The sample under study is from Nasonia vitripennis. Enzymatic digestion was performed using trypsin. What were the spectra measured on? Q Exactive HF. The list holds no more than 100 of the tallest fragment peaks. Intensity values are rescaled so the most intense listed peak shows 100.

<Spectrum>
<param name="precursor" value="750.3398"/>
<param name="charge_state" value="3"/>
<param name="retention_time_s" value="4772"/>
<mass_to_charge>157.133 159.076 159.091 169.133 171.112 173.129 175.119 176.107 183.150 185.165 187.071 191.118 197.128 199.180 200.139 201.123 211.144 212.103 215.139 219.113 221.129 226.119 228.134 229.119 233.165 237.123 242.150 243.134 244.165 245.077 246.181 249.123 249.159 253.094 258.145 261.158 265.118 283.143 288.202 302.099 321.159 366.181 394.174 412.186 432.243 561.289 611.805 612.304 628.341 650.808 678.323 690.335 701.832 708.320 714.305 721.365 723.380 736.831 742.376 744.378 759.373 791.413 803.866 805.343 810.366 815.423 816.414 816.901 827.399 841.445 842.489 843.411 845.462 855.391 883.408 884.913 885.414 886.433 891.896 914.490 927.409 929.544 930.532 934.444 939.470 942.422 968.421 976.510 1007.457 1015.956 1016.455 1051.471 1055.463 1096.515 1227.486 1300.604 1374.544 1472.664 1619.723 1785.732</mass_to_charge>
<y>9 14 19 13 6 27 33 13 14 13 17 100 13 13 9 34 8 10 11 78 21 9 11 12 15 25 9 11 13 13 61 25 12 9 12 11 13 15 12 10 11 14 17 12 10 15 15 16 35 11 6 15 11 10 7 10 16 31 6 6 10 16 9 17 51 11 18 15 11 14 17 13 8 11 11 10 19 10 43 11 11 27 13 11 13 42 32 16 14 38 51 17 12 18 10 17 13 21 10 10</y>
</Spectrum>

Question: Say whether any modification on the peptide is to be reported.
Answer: Nope.

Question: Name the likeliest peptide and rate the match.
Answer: FAFTYFGDGFKYDEAEDVK
P(correct): 0.99
Competing matches: nothing close

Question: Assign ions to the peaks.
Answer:
  191.118 a2
  219.113 b2
  246.181 y2
  366.181 b3
  394.174 y7-H2O++
  412.186 internal FTY
  561.289 y5
  650.808 y11++
  690.335 y6
  708.320 y12++
  736.831 y13++
  810.366 y14++
  891.896 y15++
  942.422 y16++
  968.421 y8
  1015.956 y17++
  1016.455 y17++ iso1
  1051.471 y18++
  1096.515 y9
  1300.604 y11
  1472.664 y13
  1619.723 y14

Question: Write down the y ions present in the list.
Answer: y2, y5, y6, y8, y9, y11, y12, y13, y14, y15, y16, y17 and y18.